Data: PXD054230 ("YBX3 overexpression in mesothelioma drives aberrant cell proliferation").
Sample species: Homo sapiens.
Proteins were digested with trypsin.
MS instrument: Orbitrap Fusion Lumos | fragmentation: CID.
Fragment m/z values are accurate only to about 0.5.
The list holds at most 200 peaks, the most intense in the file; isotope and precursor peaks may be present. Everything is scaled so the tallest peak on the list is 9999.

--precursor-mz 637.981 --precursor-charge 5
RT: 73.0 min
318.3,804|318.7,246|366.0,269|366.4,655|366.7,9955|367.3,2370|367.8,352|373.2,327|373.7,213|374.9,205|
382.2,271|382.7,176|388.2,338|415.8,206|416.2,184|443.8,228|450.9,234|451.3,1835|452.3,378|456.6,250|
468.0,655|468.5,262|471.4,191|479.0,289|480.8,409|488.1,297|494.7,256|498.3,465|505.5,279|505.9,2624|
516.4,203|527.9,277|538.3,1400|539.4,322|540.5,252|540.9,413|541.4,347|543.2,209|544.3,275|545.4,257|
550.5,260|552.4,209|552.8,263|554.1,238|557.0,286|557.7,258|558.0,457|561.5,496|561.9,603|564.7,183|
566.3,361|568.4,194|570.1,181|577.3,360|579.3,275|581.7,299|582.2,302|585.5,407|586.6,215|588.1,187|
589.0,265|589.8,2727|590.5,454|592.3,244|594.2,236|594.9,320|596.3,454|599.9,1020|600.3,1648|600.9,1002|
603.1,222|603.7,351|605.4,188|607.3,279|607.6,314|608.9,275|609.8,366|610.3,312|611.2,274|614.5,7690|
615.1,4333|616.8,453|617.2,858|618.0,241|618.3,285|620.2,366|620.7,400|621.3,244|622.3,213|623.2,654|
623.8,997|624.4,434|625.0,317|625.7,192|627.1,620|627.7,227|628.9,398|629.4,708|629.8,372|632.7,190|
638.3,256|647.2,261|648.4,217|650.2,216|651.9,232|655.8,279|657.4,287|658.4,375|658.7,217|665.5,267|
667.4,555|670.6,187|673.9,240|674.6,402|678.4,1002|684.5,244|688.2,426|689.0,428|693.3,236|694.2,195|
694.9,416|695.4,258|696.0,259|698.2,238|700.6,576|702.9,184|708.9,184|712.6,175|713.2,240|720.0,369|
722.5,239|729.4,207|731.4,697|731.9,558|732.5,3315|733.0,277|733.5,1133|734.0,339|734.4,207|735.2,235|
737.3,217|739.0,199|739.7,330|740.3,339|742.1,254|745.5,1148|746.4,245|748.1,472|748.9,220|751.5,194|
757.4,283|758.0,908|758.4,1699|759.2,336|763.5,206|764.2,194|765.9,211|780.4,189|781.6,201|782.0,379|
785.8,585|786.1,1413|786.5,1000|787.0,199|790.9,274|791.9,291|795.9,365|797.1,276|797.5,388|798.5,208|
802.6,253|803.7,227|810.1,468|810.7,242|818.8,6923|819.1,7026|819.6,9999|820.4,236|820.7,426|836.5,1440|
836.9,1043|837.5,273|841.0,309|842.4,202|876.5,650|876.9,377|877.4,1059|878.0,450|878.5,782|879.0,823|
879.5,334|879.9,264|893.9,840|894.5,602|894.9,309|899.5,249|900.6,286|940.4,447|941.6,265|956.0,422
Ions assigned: y1 at 451.3 | y2 at 538.3 | y3++ at 318.3 | y4 at 732.5 | y4++ at 366.7 | y13++ at 836.9 | b8++ at 758.4 | b11+++ at 600.3 | b16+++ at 786.1 | b17+++ at 819.1 | b2-NH3 at 819.6 | y8++ or y14-H2O+++ at 589.8 | y1 iso1 at 452.3 | y2 iso1 at 539.4
Call: [TMTpro]-VK[TMTpro]LEGHELPADLPPHLVPPSK[TMTpro] (0.99)
Mods: a TMTpro tag on the N-terminus, a TMTpro tag on K2 and a TMTpro tag on K21; Bonds covered: 7 of 20; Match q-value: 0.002; Organism: Homo sapiens; Precursor neutral mass: 3184.869 Da